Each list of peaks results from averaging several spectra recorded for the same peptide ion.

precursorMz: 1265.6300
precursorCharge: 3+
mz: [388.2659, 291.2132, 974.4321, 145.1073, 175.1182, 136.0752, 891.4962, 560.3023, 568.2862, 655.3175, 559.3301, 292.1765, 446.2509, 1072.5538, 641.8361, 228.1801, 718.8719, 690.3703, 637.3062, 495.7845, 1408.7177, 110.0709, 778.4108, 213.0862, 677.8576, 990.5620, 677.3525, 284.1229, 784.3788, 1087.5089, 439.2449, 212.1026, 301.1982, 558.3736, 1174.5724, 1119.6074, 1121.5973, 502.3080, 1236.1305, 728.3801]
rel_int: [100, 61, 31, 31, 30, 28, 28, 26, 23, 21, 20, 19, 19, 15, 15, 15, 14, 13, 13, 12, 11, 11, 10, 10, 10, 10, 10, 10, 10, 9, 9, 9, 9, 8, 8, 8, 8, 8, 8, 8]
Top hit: (+144.10)-SK(+144.10)GC(+57.02)GIVEYATYEEAQEAISSLNDSK(+144.10)LEDR - uncertain
Annotated peaks: 136.0752 is immonium Y | 145.1073 is whole tag | 175.1182 is y1 | 446.2509 is b6²⁺ | 495.7845 is b7²⁺ | 560.3023 is b8²⁺ | 641.8361 is b9²⁺ | 677.3525 is b10²⁺ | 677.8576 is b10²⁺+i | 718.8719 is b11-H2O²⁺ | 778.4108 is b5 | 891.4962 is b6 | 990.5620 is b7 | 1119.6074 is b8

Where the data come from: The sample was obtained from Plasmodium falciparum. Fragmentation: HCD.